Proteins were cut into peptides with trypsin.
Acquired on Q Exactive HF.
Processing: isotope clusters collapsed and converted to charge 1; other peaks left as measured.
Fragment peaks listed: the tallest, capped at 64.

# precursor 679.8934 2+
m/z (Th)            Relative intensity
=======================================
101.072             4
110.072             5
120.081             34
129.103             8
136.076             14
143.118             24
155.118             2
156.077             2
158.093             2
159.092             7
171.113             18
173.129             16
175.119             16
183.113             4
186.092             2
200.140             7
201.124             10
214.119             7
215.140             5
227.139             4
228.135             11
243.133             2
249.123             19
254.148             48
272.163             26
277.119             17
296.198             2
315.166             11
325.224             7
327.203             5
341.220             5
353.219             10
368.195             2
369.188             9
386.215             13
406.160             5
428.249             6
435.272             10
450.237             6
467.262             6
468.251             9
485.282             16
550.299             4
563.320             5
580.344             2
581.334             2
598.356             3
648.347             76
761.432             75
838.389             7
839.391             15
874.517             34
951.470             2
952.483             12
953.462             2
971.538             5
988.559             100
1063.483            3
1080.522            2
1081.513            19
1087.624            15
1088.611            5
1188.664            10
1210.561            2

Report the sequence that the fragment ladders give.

Precursor m/z 679.8934 at 2+ works out to 1357.772 Da neutral mass.

y series (read from the C-terminus; start 19.018, water plus a proton):
y1 175.119: +156.101 = R
y3 386.215: +211.096 = a mass that would fit N + P
y4 485.282: +99.067 = V
y5 648.347: +163.065 = Y
y6 761.432: +113.085 = L/I
y8 988.559: +227.127 = a mass that would fit A + R, or L/I + N, or Q + V
y10 1188.664: +200.105 = a mass that would fit L/I + S, or T + V
Beyond the last y ion, up to the whole peptide (MH+): 170.12 = a mass that would fit A + V, or G + L/I

b series (read from the N-terminus; start 1.007, a proton):
b2 171.113: +170.106 = a mass that would fit A + V, or G + L/I
b3 272.163: +101.050 = T
b(n) 598.356: +326.193 = an unassigned stretch
b(n) 1087.624: +489.268 = an unassigned stretch
From the last b ion up to MH+ less water: 253.14 = a mass that would fit P + R

Between the cleavages of b 272.163 and y 988.559, by the precursor mass: 99.06 = V
Between the cleavages of b 1087.624 and y 386.215, by the precursor mass: 114.05 = N
Between the cleavages of b 1087.624 and y 175.119, by the precursor mass: 97.04 = P

What the steps support is <170.106>TV<227.127>LYVNPR; they leave the rest open. Each L may be isoleucine.

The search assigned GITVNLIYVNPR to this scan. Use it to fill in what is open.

GI weighs 170.106, for the gap of 170.106.
NL weighs 227.127, for the gap of 227.127.
Its calculated mass is 1357.772 Da, and the precursor gives 1357.772.

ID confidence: very strong
Matched peaks: 136.076 Y immonium, 143.118 a2, 158.093 y1-NH3, 171.113 b2, 173.129 int TV-CO, 175.119 y1, 183.113 int TV-H2O, 200.140 int NL-CO, 201.124 int TV, 214.119 int VN, 215.140 int IT, 228.135 int NL, 254.148 b3-H2O, 272.163 b3, 315.166 int TVN, 327.203 int VNL, 341.220 int NLI, 353.219 b4-H2O, 369.188 y3-NH3, 386.215 y3, 428.249 int ITVN, 467.262 b5-H2O, 485.282 y4, 580.344 b6-H2O, 581.334 b6-NH3, 598.356 b6, 648.347 y5, 761.432 y6, 971.538 y8-NH3, 988.559 y8, 1087.624 b10, 1188.664 y10